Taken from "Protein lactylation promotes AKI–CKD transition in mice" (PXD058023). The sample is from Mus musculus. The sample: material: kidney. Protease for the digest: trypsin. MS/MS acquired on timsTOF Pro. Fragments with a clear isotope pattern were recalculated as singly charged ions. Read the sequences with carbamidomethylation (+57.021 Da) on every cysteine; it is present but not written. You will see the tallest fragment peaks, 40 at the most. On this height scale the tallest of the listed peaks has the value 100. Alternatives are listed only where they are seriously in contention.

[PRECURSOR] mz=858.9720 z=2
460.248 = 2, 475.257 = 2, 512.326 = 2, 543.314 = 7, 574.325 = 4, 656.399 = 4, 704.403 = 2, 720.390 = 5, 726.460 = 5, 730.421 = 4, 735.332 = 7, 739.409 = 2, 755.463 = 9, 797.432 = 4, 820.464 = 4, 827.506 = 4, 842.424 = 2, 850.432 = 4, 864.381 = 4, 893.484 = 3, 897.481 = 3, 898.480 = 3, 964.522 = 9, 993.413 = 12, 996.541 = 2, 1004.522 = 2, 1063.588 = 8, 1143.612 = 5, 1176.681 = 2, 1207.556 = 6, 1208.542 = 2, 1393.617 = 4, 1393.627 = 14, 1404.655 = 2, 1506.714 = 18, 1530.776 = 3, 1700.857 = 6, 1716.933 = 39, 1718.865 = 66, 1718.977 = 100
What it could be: {"LM[+15.9949]K[+86.0368]VFVTGPLPAEGR": "toss-up"}
Assigned peaks: parent = 1716.933, y11 = 1143.612, y13-NH3++ = 720.390, b4 = 574.325, b6 = 820.464, y9 iso1 = 898.480, y9 = 897.481, b3 = 475.257, y10 = 996.541, y7 = 739.409